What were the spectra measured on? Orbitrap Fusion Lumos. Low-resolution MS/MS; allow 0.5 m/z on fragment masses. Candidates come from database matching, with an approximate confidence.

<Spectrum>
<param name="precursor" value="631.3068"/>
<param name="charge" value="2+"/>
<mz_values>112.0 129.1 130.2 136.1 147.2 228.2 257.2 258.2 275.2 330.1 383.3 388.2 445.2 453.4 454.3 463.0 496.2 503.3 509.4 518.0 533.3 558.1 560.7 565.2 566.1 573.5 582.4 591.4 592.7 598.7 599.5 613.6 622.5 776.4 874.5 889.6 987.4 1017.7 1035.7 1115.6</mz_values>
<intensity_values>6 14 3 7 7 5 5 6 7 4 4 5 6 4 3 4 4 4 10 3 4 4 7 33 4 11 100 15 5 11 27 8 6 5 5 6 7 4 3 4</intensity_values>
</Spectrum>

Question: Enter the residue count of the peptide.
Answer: 13 residues long.

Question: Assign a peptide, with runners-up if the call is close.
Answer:
* ARGPGGS[+79.9663]PGGLQK (very high, 99%)

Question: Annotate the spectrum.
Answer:
- 129.1: y1-H2O
- 147.2: y1
- 228.2: b2
- 258.2: y2-NH3
- 275.2: y2
- 388.2: y3
- 496.2: b6
- 518.0: y11 2+
- 565.2: b7-H3PO4
- 566.1: b7-H3PO4 isotope
- 582.4: parent-H3PO4 2+
- 599.5: y6
- 622.5: parent-H2O 2+
- 776.4: b10-H3PO4
- 874.5: b10
- 889.6: b11-H3PO4
- 987.4: b11
- 1017.7: b12-H3PO4
- 1115.6: b12

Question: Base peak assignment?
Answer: The peak at m/z 582.4 belongs to parent-H3PO4 2+, i.e. the whole peptide after loss of phosphoric acid.

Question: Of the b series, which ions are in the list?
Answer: b2, b6, b10, b11 and b12.

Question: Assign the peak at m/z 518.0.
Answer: That peak, m/z 518.0, is y11 2+: the last 11 residues (GPGGSPGGLQK), charge 2+.

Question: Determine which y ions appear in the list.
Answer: y1, y2, y3, y6 and y11.